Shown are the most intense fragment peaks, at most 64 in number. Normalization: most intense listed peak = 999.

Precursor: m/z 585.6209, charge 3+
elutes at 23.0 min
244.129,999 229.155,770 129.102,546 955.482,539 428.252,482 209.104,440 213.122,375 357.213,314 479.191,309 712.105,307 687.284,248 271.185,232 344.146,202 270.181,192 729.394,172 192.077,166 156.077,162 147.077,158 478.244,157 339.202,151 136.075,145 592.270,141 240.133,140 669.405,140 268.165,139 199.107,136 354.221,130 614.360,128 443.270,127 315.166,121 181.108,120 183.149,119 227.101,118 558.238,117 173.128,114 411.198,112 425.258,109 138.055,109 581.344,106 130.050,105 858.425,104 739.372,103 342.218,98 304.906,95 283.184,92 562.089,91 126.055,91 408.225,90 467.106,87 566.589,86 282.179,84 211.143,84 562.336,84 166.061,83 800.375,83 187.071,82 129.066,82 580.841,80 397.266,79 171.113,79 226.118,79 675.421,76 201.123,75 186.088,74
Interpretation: AHPDHEIPEDQLRPT (99%)
Modified residues: none; Formula: C75H115N23O26; Precursor error: +1.4 ppm; Share of listed intensity explained: 26%; Species: Hermetia illucens; Observed mass: 1753.841 Da; Order not fixed by the main ion series: A1-H2, P3-H5, Q11-T15
Annotated peaks: a2+ (181.108); y2-H2O+ (199.107); b2+ (209.104); b6++ (344.146); y8++ (478.244); internal PDHE (479.191); b5+ (558.238); internal PDHEI (592.270); y5+ (614.360); b6+ (687.284); y6+ (729.394); internal PEDQLR (739.372); b7+ (800.375); y7+ (858.425); y8+ (955.482)

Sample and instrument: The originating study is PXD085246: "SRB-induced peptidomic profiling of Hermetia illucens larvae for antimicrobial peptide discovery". The sample comes from Hermetia illucens. Note that the peptides were measured with no protease digestion. MS/MS on Q Exactive HF-X, fragmentation by HCD.